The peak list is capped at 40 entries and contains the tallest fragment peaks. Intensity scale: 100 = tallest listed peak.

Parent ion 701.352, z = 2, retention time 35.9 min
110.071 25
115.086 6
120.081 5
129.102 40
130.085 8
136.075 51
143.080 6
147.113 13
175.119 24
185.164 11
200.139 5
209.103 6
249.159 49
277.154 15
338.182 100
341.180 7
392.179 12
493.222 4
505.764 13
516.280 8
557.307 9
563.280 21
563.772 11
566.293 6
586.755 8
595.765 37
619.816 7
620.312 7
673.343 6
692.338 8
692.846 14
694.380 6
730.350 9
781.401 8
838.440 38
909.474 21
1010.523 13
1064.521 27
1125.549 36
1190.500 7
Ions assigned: y1 +R 175.119; y2 +Y 338.182; y4 +LD 566.293; y5 +K 694.380; y7 +GS 838.440; y8 +A 909.474; y9 +T 1010.523; y9++ 505.764; y10 +D 1125.549; y10++ 563.280; y11++ +L 619.816; b2 +YL 277.154; b3 +D 392.179; b4 +T 493.222; b10 1064.521; a2 249.159; precursor-H2O++ 692.338; precursor-NH3++ 692.846; imm Y 136.075; y11++ isotope 620.312
Suggested sequence: YLDTAGSKLDYR
P(correct): 99%
Close rivals: none close
Calculated mass: 1400.6936 Da
Matched intensity: 67%
Backbone bonds with an ion: 9 of 11
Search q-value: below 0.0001
Organism: Nasonia vitripennis
Measured neutral mass: 1400.689 Da
Stretches of unproven order: G6-S7, L9-D10

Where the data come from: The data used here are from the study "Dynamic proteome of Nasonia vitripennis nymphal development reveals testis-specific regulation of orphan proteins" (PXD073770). Sample source (organism): Nasonia vitripennis. Digested with trypsin. Mass spectrometer: Q Exactive HF.